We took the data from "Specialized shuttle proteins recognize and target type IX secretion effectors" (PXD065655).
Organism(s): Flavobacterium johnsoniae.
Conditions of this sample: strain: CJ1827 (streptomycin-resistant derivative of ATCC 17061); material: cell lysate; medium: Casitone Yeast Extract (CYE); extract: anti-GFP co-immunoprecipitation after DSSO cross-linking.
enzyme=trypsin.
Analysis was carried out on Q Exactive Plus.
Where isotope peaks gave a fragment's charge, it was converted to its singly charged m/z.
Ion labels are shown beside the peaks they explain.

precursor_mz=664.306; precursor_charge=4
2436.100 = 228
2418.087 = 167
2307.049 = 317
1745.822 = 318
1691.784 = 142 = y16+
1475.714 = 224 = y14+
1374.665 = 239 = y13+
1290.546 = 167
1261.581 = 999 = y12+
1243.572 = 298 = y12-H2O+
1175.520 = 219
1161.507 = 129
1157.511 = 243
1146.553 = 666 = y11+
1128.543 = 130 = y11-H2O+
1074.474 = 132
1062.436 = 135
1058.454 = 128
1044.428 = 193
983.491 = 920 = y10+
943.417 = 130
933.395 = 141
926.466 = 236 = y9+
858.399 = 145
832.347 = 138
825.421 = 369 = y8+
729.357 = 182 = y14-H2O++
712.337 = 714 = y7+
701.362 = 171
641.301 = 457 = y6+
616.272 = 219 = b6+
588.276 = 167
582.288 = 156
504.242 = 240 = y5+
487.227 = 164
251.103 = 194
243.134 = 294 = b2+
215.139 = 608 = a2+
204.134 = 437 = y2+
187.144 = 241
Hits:
* IEGAGM[+57.0215]AFESETIDYGTIAHNADGK	45%
* IEGAGMAFE[+57.0215]SETIDYGTIAHNADGK	10%
The site of the modification is ambiguous.
Observed mass: 2653.195 Da